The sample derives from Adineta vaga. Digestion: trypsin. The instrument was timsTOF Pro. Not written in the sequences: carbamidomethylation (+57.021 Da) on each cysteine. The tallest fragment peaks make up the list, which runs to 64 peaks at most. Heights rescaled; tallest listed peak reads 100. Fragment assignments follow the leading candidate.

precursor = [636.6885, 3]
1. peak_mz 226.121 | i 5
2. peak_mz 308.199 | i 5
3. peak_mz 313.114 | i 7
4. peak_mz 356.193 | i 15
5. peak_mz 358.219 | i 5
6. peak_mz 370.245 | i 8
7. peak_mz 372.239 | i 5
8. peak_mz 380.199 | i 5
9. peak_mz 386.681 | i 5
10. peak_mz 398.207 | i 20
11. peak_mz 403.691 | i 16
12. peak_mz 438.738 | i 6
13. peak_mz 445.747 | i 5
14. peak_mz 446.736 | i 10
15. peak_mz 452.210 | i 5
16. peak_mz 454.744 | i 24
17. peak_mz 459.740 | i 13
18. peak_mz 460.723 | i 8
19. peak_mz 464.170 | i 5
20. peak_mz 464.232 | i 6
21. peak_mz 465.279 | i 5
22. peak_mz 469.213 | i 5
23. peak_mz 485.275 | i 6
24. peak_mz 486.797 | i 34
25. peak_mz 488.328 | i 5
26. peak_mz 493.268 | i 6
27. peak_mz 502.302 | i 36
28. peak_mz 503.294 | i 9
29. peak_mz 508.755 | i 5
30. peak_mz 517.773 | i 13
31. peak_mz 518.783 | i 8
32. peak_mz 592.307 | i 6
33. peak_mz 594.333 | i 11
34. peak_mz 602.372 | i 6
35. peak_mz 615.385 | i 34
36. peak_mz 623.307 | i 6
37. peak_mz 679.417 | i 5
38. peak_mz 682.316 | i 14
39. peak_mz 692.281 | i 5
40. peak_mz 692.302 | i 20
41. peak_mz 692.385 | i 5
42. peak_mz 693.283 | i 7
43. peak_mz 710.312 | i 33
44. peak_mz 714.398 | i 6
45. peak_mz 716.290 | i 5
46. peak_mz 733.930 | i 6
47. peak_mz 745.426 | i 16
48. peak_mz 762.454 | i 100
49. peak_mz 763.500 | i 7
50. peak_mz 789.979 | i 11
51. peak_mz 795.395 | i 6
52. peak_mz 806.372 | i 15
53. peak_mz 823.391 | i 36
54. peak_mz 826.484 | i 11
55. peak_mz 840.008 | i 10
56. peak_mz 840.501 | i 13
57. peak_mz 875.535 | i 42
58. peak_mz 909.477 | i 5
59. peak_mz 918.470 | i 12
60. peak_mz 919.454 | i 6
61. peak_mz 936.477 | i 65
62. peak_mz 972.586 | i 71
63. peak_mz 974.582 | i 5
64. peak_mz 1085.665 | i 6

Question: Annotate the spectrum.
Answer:
308.199 → y5++
313.114 → b3-H2O+
356.193 → internal-LNQ
370.245 → y3-H2O+
403.691 → b7-NH3++
459.740 → b8-H2O++
485.275 → y4-NH3+
486.797 → y8++
502.302 → y4+
508.755 → b9-NH3++
615.385 → y5+
682.316 → a6+
692.302 → b6-H2O+
693.283 → b6-NH3+
710.312 → b6+
745.426 → y6-NH3+
762.454 → y6+
806.372 → b7-NH3+
823.391 → b7+
840.008 → y14++
875.535 → y7+
918.470 → b8-H2O+
919.454 → b8-NH3+
936.477 → b8+
972.586 → y8+
1085.665 → y9+

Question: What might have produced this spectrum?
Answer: DNTLEHLLPLFLNQLK
Assignment confidence: high, 99%

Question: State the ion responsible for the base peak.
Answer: Identity of m/z 762.454: y6+ - the last 6 residues (FLNQLK), charge 1+.

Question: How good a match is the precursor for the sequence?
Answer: m/z (calc) = 636.6912; error = -4.2 ppm.

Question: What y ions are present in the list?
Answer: y4, y5, y6, y7, y8, y9 and y14.

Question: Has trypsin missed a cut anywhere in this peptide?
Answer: Zero.